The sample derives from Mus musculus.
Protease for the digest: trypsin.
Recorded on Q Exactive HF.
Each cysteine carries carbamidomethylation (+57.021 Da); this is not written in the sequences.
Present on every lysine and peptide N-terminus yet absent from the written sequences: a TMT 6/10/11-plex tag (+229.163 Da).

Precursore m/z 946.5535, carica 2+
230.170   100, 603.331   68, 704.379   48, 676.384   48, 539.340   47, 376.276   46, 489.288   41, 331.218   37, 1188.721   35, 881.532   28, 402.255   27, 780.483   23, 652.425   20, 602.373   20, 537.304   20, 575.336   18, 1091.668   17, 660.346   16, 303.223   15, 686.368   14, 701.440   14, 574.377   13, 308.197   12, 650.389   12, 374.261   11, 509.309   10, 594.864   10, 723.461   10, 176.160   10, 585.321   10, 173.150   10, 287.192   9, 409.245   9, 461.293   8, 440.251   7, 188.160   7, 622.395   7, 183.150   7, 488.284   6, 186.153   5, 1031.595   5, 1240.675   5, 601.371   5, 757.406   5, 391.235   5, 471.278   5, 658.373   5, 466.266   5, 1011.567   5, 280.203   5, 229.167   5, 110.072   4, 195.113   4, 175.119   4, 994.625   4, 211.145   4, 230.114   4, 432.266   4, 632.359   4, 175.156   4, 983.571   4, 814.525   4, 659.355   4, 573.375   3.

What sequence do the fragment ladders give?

The neutral mass of the precursor (m/z 946.5535, 2+) is 1891.092 Da.

In the y series, reading runs from the C-terminus and begins at water plus a proton (19.018):
y1 376.276: +357.258 = K(+229.16)
y2 539.340: +163.064 = Y
y3 652.425: +113.085 = L/I
y4 723.461: +71.036 = A
y5 780.483: +57.022 = G
y6 881.532: +101.049 = T
y8 1091.668: +210.136 = a gap (could be L/I + P, in either order)
y9 1188.721: +97.053 = P
From the end of the y ladder to the whole peptide (MH+): 703.38 = residues left unassigned

b series, reading in from the N-terminus, initial value a proton (1.007):
b1 331.218: +330.211 = T with the terminal +229.16
b2 402.255: +71.037 = A
b3 489.288: +87.033 = S
b4 603.331: +114.043 = N
b5 704.379: +101.048 = T
b? 1011.567: +307.188 = residues left unassigned
b? 1240.675: +229.108 = a gap (could be Q + T, in either order)
Remainder from the last b ion to MH+ minus water: 633.41 = residues left unassigned

Sequence with mass gaps: TASNTP{210.136}TGALYK. Mass does not tell L from I, so L stands for either.

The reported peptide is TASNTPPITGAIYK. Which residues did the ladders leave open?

210.136 = PI (calculated 210.137)
Whole peptide: calculated 1891.082 Da, measured 1891.092.

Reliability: high, 99%
Annotation: 230.170 cleaved tag, 603.331 b4, 704.379 b5, 676.384 a5, 539.340 y2, 376.276 y1, 489.288 b3, 331.218 b1, 1188.721 y9, 881.532 y6, 402.255 b2, 780.483 y5, 652.425 y3, 537.304 PPITGA internal, 575.336 a4, 1091.668 y8, 303.223 a1, 686.368 b5-H2O, 308.197 PPI internal, 374.261 a2, 594.864 y9++, 723.461 y4, 585.321 b4-H2O, 409.245 TPPI internal, 461.293 a3, 440.251 PITGA internal, 183.150 PI-CO internal, 1240.675 b11, 471.278 b3-H2O, 466.266 PPITG internal, 1011.567 b8, 195.113 PP internal, 211.145 PI internal, 230.114 TGA internal, 983.571 a8